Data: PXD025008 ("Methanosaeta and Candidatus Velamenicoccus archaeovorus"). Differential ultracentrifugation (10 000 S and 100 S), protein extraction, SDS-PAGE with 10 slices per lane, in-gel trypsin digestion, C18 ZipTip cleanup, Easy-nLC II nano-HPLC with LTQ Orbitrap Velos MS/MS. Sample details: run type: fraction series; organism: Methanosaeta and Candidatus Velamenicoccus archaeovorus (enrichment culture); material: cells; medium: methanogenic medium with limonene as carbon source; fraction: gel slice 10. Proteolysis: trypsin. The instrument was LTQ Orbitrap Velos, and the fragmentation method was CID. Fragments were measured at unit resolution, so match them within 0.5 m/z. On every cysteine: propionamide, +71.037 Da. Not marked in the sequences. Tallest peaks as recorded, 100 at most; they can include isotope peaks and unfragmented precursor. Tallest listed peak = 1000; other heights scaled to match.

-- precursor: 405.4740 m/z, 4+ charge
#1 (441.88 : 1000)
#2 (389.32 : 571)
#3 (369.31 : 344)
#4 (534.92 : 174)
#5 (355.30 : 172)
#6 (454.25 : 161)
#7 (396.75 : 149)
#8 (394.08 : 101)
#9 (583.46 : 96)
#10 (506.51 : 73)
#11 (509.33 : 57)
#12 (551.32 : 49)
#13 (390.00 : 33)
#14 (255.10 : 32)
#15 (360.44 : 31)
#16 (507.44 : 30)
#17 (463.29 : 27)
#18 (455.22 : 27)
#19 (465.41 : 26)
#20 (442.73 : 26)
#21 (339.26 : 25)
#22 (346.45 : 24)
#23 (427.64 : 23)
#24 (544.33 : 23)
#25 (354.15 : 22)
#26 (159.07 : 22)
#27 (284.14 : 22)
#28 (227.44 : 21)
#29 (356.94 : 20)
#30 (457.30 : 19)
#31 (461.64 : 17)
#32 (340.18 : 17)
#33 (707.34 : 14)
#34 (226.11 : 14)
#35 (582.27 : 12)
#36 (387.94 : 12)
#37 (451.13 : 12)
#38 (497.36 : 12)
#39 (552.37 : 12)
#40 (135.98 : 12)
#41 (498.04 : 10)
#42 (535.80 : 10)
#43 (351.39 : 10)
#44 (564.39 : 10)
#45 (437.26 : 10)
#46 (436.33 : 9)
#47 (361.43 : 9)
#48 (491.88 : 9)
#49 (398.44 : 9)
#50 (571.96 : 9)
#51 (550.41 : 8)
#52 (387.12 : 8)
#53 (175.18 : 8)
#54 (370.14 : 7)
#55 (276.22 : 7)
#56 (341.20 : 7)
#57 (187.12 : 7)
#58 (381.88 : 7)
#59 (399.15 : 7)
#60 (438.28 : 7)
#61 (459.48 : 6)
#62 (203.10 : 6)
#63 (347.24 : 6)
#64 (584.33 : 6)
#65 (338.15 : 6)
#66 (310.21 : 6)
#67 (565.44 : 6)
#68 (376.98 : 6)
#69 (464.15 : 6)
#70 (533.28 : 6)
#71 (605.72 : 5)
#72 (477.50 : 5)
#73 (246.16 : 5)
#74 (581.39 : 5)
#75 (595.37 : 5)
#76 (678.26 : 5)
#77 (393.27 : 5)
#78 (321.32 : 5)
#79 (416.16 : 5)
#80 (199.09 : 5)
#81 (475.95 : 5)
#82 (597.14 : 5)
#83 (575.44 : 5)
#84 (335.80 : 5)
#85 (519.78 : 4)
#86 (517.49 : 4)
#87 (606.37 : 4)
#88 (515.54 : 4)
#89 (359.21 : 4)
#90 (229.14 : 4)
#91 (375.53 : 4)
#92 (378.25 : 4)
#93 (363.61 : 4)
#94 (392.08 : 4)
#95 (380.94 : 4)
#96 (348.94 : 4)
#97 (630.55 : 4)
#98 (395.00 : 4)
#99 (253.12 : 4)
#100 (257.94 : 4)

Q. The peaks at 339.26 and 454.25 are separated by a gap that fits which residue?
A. Measured gap 114.99 versus residue mass 115.03: a match to aspartate (D).

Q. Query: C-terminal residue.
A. Lysine (K).

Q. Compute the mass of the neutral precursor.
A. A neutral mass of 1617.867 Da follows from (m/z − 1.00728) × 4.

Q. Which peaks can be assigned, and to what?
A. 441.88 (y7^2), 369.31 (b6^2), 534.92 (y8^2), 454.25 (b4), 583.46 (y9^2), 551.32 (b5), 455.22 (b4 isotope), 339.26 (b3), 159.07 (W immonium), 552.37 (b5 isotope)

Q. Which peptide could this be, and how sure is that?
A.
- KPIDPWGRPYVYK (confident)

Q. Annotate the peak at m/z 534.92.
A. That peak, m/z 534.92, is y8^2: the last 8 residues (WGRPYVYK), charge 2+.

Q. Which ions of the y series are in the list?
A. y7, y8 and y9.

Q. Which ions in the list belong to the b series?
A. b3, b4, b5 and b6.

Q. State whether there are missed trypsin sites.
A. No site was missed.